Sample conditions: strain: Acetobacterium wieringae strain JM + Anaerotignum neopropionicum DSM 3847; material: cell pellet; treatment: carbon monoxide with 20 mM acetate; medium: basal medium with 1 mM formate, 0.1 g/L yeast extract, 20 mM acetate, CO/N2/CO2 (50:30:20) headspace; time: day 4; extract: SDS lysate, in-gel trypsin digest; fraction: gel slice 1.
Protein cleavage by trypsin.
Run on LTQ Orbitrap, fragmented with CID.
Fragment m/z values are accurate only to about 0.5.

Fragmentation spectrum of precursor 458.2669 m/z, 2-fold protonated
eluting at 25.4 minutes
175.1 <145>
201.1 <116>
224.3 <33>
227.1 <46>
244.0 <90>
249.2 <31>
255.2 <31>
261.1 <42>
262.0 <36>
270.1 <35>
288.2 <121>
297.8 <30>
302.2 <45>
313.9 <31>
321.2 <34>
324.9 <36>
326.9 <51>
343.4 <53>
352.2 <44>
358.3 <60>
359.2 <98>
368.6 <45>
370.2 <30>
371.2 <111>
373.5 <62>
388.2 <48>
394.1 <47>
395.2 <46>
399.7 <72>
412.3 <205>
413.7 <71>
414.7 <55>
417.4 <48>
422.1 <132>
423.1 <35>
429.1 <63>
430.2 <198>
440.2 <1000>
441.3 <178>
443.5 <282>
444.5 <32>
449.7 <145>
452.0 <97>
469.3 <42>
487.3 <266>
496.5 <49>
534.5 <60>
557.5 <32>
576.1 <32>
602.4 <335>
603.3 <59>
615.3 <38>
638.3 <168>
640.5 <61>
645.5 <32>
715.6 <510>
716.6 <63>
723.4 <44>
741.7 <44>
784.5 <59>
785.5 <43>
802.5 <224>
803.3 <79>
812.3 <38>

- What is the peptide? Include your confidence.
  ISIDQALR
Confidence: 0.99

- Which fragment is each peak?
  175.1 y1; 288.2 y2; 359.2 y3; 487.3 y4; 602.4 y5; 715.6 y6; 802.5 y7; 201.1 b2; 784.5 y7-H2O; 723.4 b7-H2O; 603.3 y5+i; 716.6 y6+i

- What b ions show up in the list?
  b2.

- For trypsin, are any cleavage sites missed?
  No site was missed.